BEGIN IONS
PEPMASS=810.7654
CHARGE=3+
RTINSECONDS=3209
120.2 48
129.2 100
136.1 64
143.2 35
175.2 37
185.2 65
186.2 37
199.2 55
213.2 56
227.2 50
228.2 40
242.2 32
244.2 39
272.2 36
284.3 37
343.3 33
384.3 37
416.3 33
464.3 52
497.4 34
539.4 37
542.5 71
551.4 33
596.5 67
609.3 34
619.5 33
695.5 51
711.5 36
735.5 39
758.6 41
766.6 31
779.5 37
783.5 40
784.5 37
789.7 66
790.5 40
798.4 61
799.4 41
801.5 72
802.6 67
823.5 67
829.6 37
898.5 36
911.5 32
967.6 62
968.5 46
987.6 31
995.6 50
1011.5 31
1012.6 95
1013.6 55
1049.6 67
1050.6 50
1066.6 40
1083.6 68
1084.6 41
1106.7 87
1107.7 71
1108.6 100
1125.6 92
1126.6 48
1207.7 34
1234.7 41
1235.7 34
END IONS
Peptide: IPGPQGPPGPQGIQGPEGAVGPIGPR
Estimated confidence: 99%
Mods: none; Monoisotopic mass: 2429.2815 Da; Error: -2.9 ppm; Intensity explained: 28%; Cleavages seen: 13 of 25; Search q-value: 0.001
Ions assigned:
- 1106.7: y12
- 801.5: b9
- 1107.7: y12+i
- 1083.6: b12
- 596.5: y6
- 823.5: y9
- 1049.6: y11
- 695.5: y7
- 1050.6: y11+i
- 1234.7: y13
- 1084.6: b12+i
- 175.2: y1
- 539.4: y5
- 898.5: b10
- 272.2: y2
- 1235.7: y13+i
- 766.6: y8

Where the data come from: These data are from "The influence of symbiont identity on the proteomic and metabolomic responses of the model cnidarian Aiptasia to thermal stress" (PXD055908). The analysed material came from Exaiptasia diaphana. Host fraction separated from symbionts by centrifugation, freeze-dried; proteins from metabolite-extraction pellet by filter-aided prep (SDC, reduction, alkylation, trypsin), C18 desalting; nanoLC C18 gradient, Orbitrap Fusion Lumos DDA top-20 HCD, ion-trap MS2. Sample conditions: material: host tissue fraction (symbionts removed). Digestion: trypsin. The mass spectrometer used was Orbitrap Fusion Lumos, with HCD as the fragmentation method. Expect fragment mass errors of up to 0.5 m/z.